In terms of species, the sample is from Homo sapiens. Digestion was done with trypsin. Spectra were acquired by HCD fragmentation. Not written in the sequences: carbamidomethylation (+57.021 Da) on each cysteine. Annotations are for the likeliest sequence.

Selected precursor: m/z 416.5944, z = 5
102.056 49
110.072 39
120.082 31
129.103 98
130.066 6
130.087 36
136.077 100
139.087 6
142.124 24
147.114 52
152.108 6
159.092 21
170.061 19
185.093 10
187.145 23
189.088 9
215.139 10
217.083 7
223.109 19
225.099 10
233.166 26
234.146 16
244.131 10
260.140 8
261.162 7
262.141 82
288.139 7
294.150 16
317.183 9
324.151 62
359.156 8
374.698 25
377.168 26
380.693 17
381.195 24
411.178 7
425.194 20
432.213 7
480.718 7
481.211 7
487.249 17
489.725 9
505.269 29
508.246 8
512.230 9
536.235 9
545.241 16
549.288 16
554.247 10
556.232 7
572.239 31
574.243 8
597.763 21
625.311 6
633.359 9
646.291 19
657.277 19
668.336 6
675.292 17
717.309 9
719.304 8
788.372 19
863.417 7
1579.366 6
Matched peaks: 147.114 [y1 +K], 262.141 [y2 +D], 377.168 [y3 +D], 189.088 [y3^2+], 505.269 [y4 +K], 633.359 [y5 +K], 317.183 [y5^2+], 374.698 [y6^2+ +D], 863.417 [y7 +D], 432.213 [y7^2+], 489.725 [y8^2+ +D], 554.247 [y9^2+ +E], 597.763 [y10^2+ +S], 646.291 [y11^2+ +P], 215.139 [b2 +LT], 625.311 [b5 +WHS], 788.372 [b6 +Y], 129.103 [y1-H2O], 130.087 [y1-NH3], 244.131 [y2-H2O], 359.156 [y3-H2O], 487.249 [y4-H2O], 480.718 [y8-H2O^2+], 481.211 [y8-NH3^2+], 545.241 [y9-H2O^2+], 719.304 [y12-NH3^2+], 657.277 [b11-H2O^2+], 187.145 [a2], 185.093 [int. PS], 217.083 [int. SE], 225.099 [int. HS], 260.140 [int. TW-CO], 288.139 [int. TW], 411.178 [int. WHS], 425.194 [int. TWH], 512.230 [int. TWHS], 574.243 [int. WHSY], 102.056 [immonium E], 110.072 [immonium H], 136.077 [immonium Y], 159.092 [immonium W]
Assignment: LTWHSYPSEDDDKKDDK (high)
PTMs: none
Chemical formula: C90H131N23O34
Monoisotopic mass: 2077.9229 Da
Share of listed intensity explained: 70%
Protein's organism: Homo sapiens
Neutral mass: 2077.936 Da
Stretches of unproven order: L1-T2, W3-S5